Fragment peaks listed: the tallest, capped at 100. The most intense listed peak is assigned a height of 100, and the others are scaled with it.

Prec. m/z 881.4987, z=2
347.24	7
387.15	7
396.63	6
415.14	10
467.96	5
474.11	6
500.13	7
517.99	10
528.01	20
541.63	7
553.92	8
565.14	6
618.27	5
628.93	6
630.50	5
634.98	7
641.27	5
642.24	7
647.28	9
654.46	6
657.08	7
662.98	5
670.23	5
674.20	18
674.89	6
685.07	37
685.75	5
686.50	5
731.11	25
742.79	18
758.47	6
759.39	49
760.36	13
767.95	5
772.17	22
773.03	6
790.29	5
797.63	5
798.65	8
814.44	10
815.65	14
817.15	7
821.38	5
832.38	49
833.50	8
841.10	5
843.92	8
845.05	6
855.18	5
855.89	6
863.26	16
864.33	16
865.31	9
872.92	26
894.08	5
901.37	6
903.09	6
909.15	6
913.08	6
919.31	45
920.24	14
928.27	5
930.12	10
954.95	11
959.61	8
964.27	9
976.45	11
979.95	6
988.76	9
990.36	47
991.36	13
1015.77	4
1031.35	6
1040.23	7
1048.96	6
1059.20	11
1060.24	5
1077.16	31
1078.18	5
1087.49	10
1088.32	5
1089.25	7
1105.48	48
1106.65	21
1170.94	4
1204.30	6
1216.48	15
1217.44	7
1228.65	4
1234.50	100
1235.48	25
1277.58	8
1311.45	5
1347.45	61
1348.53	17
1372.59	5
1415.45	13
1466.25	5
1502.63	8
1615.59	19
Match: MLGLLEDASFPIKSLK 99%
Formula: C81H136N18O23S; Calculated monoisotopic mass: 1760.9746 Da; Error: +4.7 ppm; Bond coverage: 13 of 15; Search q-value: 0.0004; Protein match: Aspartate-semialdehyde dehydrogenase (asd, A0A2T5IRF1); Organism: Trichococcus patagoniensis; Precursor neutral mass: 1760.983 Da; Residues whose order the peaks leave open: P11-K13
Annotation: 415.14 (b4); 500.13 (a5); 528.01 (b5); 657.08 (b6); 674.20 (y12++); 685.07 (y6); 731.11 (y13++); 759.39 (y14++); 772.17 (b7); 773.03 (b7 iso1); 815.65 (y15++); 832.38 (y7); 833.50 (y7 iso1); 901.37 (y8-H2O); 919.31 (y8); 920.24 (y8 iso1); 930.12 (b9); 990.36 (y9); 991.36 (y9 iso1); 1059.20 (b10-H2O); 1060.24 (b10-H2O iso1); 1077.16 (b10); 1078.18 (b10 iso1); 1105.48 (y10); 1106.65 (y10 iso1); 1216.48 (y11-H2O); 1234.50 (y11); 1235.48 (y11 iso1); 1347.45 (y12); 1348.53 (y12 iso1); 1415.45 (b13); 1502.63 (b14); 1615.59 (b15)

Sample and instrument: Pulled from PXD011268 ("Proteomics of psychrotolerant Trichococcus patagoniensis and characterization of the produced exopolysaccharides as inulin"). Species of origin: Trichococcus patagoniensis. Sample details: strain: DSM 18806T; material: cells; treatment: growth at 30 °C; extract: French press lysate, in-gel tryptic digest; fraction: gel slice b. The protease here was trypsin. Instrument: LTQ Orbitrap (fragmentation by CID). Expect fragment mass errors of up to 0.5 m/z.